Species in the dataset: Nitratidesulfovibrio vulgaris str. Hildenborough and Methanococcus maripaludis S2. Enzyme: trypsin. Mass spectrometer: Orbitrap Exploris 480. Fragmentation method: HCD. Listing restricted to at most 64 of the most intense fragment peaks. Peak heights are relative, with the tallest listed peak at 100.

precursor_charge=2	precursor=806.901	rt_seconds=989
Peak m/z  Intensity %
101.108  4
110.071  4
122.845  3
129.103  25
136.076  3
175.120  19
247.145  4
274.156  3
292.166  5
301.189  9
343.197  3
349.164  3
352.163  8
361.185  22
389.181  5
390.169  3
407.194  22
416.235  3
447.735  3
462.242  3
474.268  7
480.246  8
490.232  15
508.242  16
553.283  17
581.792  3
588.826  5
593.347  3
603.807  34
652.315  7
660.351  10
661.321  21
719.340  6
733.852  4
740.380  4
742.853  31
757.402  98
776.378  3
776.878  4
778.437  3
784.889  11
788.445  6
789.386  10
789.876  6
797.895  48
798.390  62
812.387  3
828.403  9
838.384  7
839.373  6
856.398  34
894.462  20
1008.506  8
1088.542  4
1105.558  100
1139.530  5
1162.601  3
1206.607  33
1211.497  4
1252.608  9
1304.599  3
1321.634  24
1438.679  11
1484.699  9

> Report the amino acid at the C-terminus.
R (arginine).

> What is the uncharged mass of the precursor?
From (m/z − 1.00728) × 2 we get 1611.787 Da.

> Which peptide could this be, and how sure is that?
1. KYDTPNHPWIGER | 99%

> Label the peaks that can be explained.
175.120: y1 +R
361.185: y3 +GE
474.268: y4 +I
660.351: y5 +W
757.402: y6 +P
894.462: y7 +H
447.735: y7 2+
1008.506: y8 +N
1105.558: y9 +P
553.283: y9 2+
1206.607: y10 +T
603.807: y10 2+
1321.634: y11 +D
661.321: y11 2+
1484.699: y12 +Y
742.853: y12 2+
292.166: b2 +KY
407.194: b3 +D
508.242: b4 +T
719.340: b6 +PN
856.398: b7 +H
1139.530: b9 +PW
1252.608: b10 +I
1438.679: b12 +GE
740.380: y6-NH3
1088.542: y9-NH3
1304.599: y11-NH3
652.315: y11-H2O 2+
733.852: y12-H2O 2+
274.156: b2-H2O
389.181: b3-H2O
390.169: b3-NH3
490.232: b4-H2O
838.384: b7-H2O
839.373: b7-NH3
101.108: a1
480.246: a4
828.403: a7
797.895: p-H2O 2+
798.390: p-NH3 2+
349.164: PNH internal
110.071: imm. H
136.076: imm. Y

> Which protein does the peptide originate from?
Small ribosomal subunit protein uS4 (rps4, Q6LXN0, Methanococcus maripaludis), residues 10 to 22.

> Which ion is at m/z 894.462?
The peak at m/z 894.462 comes from y7, that is, the last 7 residues (HPWIGER), charge 1+.

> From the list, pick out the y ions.
y1, y3, y4, y5, y6, y7, y8, y9, y10, y11 and y12.

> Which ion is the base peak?
m/z 1105.558 is y9: the last 9 residues (PNHPWIGER), charge 1+.